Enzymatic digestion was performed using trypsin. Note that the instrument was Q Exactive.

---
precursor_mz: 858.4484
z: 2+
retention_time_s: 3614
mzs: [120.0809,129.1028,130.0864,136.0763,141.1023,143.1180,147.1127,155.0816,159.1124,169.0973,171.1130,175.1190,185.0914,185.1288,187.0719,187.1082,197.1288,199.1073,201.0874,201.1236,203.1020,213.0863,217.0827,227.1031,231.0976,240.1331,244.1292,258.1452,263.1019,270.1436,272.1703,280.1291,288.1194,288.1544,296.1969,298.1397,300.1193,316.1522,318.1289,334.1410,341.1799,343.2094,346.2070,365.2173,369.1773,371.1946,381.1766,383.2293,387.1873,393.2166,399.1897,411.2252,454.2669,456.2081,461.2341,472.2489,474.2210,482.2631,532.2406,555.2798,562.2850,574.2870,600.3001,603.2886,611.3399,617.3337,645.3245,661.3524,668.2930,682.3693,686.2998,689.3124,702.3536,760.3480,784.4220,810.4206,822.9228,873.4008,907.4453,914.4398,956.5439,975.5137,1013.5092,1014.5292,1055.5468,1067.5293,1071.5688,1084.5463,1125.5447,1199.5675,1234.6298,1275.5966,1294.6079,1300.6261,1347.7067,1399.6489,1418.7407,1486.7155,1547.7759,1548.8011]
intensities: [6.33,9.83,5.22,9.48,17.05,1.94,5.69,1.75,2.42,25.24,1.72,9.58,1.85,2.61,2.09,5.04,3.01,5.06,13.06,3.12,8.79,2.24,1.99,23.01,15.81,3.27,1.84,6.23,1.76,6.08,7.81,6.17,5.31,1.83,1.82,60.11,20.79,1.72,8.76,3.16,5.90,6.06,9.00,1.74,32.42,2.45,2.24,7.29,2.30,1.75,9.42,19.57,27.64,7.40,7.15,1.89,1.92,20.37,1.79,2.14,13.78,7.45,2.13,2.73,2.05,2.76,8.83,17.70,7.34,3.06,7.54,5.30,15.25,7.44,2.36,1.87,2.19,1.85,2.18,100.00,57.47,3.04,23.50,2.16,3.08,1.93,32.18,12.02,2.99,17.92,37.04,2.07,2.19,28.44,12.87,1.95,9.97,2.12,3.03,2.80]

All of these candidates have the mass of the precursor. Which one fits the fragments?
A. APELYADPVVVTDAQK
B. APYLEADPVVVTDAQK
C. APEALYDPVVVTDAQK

Select C (APEALYDPVVVTDAQK). The b and y ions that match come to 17 for A, 14 for B and 19 for C.

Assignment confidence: 0.99
Fragment matches: y1 +K at 147.11, y3 +AQ at 346.21, y4 +D at 461.23, y5 +T at 562.29, y6 +V at 661.35, y9 +PVV at 956.54, y10 +D at 1071.57, y11 +Y at 1234.63, y12 +L at 1347.71, y13 +A at 1418.74, y14 +E at 1547.78, y15++ +P at 822.92, b2 +AP at 169.10, b3 +E at 298.14, b4 +A at 369.18, b5 +L at 482.26, b6 +Y at 645.32, b7 +D at 760.35, b10 +PVV at 1055.55, y1-H2O at 129.10, y1-NH3 at 130.09, y2-NH3 at 258.15, b3-H2O at 280.13, a2 at 141.10, a3 at 270.14, a4 at 341.18, a5 at 454.27, a6 at 617.33, internal DP-CO at 185.09, internal AL at 185.13, internal DA at 187.07, internal PV at 197.13, internal PE-CO at 199.11, internal EA at 201.09, internal VT at 201.12, internal DP at 213.09, internal TD at 217.08, internal PE at 227.10, internal TDA at 288.12, internal PVV at 296.20, internal VTD at 316.15, internal VTDA at 387.19, internal PEAL at 411.23, internal PEALY at 574.29, internal PVVVTD at 611.34, internal PEALYD at 689.31, imm(Y) at 136.08